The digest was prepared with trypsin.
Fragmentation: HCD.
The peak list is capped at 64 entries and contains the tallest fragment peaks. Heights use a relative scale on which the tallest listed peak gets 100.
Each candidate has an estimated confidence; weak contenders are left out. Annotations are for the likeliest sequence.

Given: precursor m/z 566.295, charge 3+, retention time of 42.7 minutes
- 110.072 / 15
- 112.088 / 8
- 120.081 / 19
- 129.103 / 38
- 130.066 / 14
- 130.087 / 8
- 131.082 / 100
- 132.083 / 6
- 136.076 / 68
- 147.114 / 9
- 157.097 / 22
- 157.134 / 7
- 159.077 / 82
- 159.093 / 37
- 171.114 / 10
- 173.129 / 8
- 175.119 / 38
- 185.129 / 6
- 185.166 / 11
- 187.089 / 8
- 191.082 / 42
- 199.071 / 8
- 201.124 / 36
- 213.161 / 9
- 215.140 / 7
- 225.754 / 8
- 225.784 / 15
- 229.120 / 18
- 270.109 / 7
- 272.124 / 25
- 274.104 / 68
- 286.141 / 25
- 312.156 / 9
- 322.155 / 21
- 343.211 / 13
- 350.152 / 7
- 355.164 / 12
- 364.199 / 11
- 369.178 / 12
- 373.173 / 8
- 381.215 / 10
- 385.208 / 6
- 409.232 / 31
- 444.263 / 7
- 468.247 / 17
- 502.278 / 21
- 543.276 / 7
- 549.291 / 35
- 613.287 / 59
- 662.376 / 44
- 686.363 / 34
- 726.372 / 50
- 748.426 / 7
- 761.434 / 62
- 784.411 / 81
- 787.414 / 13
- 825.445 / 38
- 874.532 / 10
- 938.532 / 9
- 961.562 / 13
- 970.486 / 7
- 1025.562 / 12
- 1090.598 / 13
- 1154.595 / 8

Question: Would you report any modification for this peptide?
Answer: Yes, it bears oxidation on M13.

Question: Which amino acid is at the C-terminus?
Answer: R = arginine.

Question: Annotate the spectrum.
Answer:
175.119: y(1) +R
409.232: y(3) +PH
613.287: y(5) +GM[Oxidation]
726.372: y(6) +I
825.445: y(7) +V
938.532: y(8) +I
1025.562: y(9) +S
1154.595: y(10) +E
159.077: b(2) +SA
274.104: b(3) +D
543.276: b(6) +LGV
549.291: y(5)-CH4SO
662.376: y(6)-CH4SO
874.532: y(8)-CH4SO
961.562: y(9)-CH4SO
1090.598: y(10)-CH4SO
369.178: b(4)-H2O
131.082: a(2)
286.141: int. DLG
373.173: int. GVES
385.208: int. DLGV
110.072: immonium H
112.088: immonium R-NH3

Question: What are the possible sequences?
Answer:
* SADLGVESIVIGM[Oxidation]PHR (99%)